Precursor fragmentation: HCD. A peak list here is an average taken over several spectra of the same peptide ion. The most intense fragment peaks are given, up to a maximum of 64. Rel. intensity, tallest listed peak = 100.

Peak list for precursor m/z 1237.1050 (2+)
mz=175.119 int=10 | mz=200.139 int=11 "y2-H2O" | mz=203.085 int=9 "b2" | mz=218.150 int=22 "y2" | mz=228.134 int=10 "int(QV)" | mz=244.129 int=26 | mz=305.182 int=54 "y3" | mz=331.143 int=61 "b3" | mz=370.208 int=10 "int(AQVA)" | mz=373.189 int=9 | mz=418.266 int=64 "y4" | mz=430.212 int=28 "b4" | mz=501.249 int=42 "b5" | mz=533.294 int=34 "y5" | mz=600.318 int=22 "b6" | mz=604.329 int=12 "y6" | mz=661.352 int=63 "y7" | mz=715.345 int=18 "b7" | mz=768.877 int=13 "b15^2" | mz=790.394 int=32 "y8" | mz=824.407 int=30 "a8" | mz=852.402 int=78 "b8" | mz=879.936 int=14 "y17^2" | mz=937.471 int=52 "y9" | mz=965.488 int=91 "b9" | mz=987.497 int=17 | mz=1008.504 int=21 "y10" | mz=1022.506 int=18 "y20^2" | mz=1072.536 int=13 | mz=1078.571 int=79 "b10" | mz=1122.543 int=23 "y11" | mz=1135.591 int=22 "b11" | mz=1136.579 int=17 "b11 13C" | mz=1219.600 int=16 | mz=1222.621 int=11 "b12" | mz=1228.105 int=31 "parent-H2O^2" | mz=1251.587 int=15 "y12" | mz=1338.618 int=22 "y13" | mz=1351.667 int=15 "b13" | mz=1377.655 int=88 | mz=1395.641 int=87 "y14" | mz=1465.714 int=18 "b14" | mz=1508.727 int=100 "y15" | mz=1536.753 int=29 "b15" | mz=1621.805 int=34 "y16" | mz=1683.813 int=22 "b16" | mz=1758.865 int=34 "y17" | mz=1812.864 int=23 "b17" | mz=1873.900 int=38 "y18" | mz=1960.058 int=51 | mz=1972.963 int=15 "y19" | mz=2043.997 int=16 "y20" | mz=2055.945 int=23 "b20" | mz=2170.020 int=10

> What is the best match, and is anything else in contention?
MAQVAVDHILGSENAFEGADLSAK
Confidence: confident

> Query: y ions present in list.
y2, y3, y4, y5, y6, y7, y8, y9, y10, y11, y12, y13, y14, y15, y16, y17, y18, y19 and y20.

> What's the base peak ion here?
What appears at m/z 1508.727 is y15, namely the last 15 residues (LGSENAFEGADLSAK), charge 1+.

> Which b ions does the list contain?
b2, b3, b4, b5, b6, b7, b8, b9, b10, b11, b12, b13, b14, b15, b16, b17 and b20.